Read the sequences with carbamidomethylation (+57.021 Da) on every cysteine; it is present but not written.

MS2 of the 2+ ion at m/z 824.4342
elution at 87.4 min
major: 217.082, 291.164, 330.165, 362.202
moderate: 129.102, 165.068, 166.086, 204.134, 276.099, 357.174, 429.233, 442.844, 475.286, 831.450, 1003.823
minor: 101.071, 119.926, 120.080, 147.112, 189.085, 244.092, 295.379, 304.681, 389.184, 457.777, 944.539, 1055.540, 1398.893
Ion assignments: [(101.07, "imm. Q"), (129.10, "y1-H2O"), (147.11, "y1"), (189.09, "a2"), (204.13, "y2"), (217.08, "b2"), (244.09, "int(EN)"), (276.10, "int(M[Oxidation]Q)"), (291.16, "y3"), (330.17, "b3"), (357.17, "int(IEN)"), (362.20, "y4"), (389.18, "int(M[Oxidation]QI)"), (429.23, "b4"), (475.29, "y5"), (831.45, "y8"), (944.54, "y9")]
Putative peptide: TDLVM[Oxidation]QIENLIASGK, 99%
Mods: oxidation on M5
Elemental formula: C70H122N18O25S
Error: -0.7 ppm
Intensity explained: 80%
Protein match: CobW C-terminal domain-containing protein (HMPREF9195_02029, A0AA87TE72)
Protein positions: 78-92
Measured neutral mass: 1646.854 Da
Order not fixed by the main ion series: T1-D2, M5-Q6, E8-L10

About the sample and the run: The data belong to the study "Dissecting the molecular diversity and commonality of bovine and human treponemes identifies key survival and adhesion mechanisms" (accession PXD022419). Recorded for this sample: material: cell pellet. The sample was digested using trypsin. MS used: Q Exactive.